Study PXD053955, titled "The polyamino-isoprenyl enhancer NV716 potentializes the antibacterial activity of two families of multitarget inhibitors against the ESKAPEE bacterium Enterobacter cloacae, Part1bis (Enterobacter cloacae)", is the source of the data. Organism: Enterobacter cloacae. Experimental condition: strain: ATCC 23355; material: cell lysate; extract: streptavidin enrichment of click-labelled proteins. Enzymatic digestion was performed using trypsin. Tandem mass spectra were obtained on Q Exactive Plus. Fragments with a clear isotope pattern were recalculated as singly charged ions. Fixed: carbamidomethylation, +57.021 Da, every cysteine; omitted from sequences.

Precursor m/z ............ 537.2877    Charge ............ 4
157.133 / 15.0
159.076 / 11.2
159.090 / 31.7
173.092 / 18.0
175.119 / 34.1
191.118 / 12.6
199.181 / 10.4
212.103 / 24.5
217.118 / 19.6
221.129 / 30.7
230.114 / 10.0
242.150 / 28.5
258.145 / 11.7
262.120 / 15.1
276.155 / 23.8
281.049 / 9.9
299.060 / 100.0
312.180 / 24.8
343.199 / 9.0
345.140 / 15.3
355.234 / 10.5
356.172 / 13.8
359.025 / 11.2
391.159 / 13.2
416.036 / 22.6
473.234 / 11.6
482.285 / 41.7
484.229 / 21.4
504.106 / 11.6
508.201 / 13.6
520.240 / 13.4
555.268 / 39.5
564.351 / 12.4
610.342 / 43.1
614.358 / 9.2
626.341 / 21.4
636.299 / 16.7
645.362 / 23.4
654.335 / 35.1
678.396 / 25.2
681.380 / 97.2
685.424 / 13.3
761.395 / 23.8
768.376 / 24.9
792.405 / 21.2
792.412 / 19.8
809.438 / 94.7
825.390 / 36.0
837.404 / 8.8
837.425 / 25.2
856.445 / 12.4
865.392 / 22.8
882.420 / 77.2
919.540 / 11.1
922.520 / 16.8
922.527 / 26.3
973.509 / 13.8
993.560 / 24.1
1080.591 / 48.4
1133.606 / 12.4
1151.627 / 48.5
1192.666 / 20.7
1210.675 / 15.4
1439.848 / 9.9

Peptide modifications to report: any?
No modifications to list.

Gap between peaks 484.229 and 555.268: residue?
Measured gap 71.039 versus residue mass 71.037: a match to alanine (A).

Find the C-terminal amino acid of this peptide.
R = arginine.

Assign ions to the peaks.
159.08 → AS internal
175.12 → y(1)
191.12 → a(2)
212.10 → ASA-H2O internal
230.11 → ASA internal
242.15 → LQ internal
312.18 → y(2)
343.20 → LASA internal
356.17 → b(3)
482.29 → y(4)
484.23 → b(4)
555.27 → b(5)
610.34 → y(5)
626.34 → a(6)
654.34 → b(6)
681.38 → y(6)
768.38 → b(7)
792.41 → y(7)-NH3
809.44 → y(7)
865.39 → b(8)-NH3
882.42 → b(8)
922.52 → y(8)
993.56 → y(9)
1080.59 → y(10)
1151.63 → y(11)

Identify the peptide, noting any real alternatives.
AFHQAVNNLASALQAQGLHR (0.99)

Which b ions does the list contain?
b3, b4, b5, b6, b7 and b8.

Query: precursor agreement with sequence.
The calculated m/z is 537.2871, so the error is +1.2 ppm.